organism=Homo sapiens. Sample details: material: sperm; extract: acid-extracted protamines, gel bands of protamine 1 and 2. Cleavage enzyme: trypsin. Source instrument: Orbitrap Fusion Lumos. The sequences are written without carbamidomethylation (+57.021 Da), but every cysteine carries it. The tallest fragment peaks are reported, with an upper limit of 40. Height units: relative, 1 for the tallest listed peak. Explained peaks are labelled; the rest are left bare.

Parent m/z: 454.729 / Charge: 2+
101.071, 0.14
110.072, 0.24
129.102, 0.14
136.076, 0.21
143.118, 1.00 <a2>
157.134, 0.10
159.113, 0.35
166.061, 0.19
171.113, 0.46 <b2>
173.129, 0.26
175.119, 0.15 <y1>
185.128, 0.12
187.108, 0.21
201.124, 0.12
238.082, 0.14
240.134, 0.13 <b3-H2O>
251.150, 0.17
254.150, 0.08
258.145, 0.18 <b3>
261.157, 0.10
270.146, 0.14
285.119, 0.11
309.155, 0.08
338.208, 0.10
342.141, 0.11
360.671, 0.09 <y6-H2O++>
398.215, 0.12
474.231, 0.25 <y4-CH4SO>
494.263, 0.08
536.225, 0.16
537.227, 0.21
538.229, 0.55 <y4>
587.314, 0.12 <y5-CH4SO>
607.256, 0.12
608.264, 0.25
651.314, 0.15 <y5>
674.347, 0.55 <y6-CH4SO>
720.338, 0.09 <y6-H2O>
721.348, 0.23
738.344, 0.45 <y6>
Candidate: GLSLSM[+15.9949]ER
ID confidence: very high
Share of listed intensity explained: 49%
Protein match: RNA-binding motif protein, X-linked-like-2 (RBMXL2, O75526)
Measured neutral mass: 907.443 Da
Order taken from the database: G1-L2, S5-E7